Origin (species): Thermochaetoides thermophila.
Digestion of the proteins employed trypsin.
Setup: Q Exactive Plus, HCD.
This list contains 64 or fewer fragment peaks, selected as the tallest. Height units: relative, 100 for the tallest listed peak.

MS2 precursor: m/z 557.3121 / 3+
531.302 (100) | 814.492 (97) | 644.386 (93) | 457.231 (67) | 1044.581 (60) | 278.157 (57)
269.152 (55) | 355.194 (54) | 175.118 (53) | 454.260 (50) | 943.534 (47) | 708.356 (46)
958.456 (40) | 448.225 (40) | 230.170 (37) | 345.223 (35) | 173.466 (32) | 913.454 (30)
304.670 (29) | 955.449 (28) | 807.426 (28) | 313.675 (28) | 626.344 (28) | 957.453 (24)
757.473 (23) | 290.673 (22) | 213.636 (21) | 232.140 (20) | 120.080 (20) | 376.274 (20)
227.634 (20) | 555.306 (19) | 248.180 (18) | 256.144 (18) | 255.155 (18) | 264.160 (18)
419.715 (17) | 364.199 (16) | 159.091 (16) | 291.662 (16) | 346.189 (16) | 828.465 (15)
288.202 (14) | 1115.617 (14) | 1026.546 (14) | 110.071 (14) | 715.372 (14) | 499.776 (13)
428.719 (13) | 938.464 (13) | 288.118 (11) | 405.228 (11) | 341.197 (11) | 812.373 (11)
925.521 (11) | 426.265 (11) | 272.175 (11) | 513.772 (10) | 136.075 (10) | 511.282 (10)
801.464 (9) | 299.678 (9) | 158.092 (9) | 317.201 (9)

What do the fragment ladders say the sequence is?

Since the precursor at m/z 557.3121 has charge 3+, its neutral mass is 1668.914 Da.

Take water plus a proton (19.018) as the start and read the y series from the C-terminus:
y1 175.118: +156.100 = R
y2 232.140: +57.022 = G
y3 345.223: +113.083 = L/I
y4 531.302: +186.079 = W
y5 644.386: +113.084 = L/I
y6 757.473: +113.087 = L/I
y7 814.492: +57.019 = G
y8 943.534: +129.042 = E
y9 1044.581: +101.047 = T
y10 1115.617: +71.036 = A
Last y ion to MH+: 554.30 = a gap that this step does not resolve

The b-ion series, read from the N-terminus, with a start of 1.007 (one proton):
b1 317.201: +316.194 = S with the terminal +229.16
b2 454.260: +137.059 = H
b3 555.306: +101.046 = T
b4 626.344: +71.038 = A
b? 913.454: +287.110 = possibly T + W (order not shown)
b? 1026.546: +113.092 = L/I

Spectrum assigned to [+229.1629]-SHTATEGLLWLGR (calc. 1668.915 Da). The ladders do not distinguish L from I.

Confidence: firm
Peak identities: 110.071 -> imm H | 158.092 -> y1-NH3 | 159.091 -> imm W | 175.118 -> y1 | 227.634 -> b2²⁺ | 230.170 -> whole tag | 232.140 -> y2 | 269.152 -> b3-H2O²⁺ | 278.157 -> b3²⁺ | 288.118 -> int(TEG) | 304.670 -> b4-H2O²⁺ | 313.675 -> b4²⁺ | 317.201 -> b1 | 345.223 -> y3 | 355.194 -> b5-H2O²⁺ | 364.199 -> b5²⁺ | 419.715 -> b6-H2O²⁺ | 426.265 -> a2 | 428.719 -> b6²⁺ | 448.225 -> b7-H2O²⁺ | 454.260 -> b2 | 457.231 -> b7²⁺ | 513.772 -> b8²⁺ | 531.302 -> y4 | 555.306 -> b3 | 626.344 -> b4 | 644.386 -> y5 | 757.473 -> y6 | 814.492 -> y7 | 913.454 -> b7 | 925.521 -> y8-H2O | 943.534 -> y8 | 1026.546 -> b8 | 1044.581 -> y9 | 1115.617 -> y10
Likely also present: [+229.1629]-AFMEVMR/2 at m/z 556.79, with 405.228 -> y3 | 708.356 -> b4 | 807.426 -> b5 | 812.373 -> y6 | 938.464 -> b6